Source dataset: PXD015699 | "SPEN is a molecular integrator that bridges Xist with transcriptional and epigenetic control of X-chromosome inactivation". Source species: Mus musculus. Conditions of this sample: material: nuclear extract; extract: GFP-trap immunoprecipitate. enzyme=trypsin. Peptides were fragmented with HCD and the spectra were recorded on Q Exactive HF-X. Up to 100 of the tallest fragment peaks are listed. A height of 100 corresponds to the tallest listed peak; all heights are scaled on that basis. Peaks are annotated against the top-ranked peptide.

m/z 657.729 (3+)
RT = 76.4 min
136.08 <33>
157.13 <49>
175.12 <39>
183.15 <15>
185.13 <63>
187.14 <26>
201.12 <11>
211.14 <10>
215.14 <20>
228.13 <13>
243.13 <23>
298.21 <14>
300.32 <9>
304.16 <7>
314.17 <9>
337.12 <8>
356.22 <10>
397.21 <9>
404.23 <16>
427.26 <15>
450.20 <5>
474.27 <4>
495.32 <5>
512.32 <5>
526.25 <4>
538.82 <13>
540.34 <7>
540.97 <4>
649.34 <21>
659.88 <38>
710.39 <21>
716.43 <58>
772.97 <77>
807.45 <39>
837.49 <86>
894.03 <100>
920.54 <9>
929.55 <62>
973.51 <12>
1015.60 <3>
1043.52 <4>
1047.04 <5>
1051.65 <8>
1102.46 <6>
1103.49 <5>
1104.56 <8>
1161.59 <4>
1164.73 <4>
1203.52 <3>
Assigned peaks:
- a2, 157.13
- y1, 175.12
- int(LP-28), 183.15
- b2, 185.13
- int(SL), 201.12
- int(LP), 211.14
- int(LE-28), 215.14
- int(LE), 243.13
- b3, 298.21
- int(ALE), 314.17
- int(LEL), 356.22
- y7^2, 404.23
- b4, 427.26
- y9^2, 538.82
- b5, 540.34
- y11^2, 659.88
- y6, 710.39
- y12^2, 716.43
- y13^2, 772.97
- y7, 807.45
- y14^2, 837.49
- y15^2, 894.03
- y8, 920.54
- y16^2, 929.55
- b9, 1051.65
- b10, 1164.73
Possible peptides:
1. LALELLLERLPPTHSLR (near certain)
Modified residues: none | Elemental formula: C90H155N25O24 | Cleavages seen: 11 of 16 | From protein: Serine/threonine-protein kinase N3 (Pkn3, Q8K045) | Position in protein: 227-243 | Taxon: Mus musculus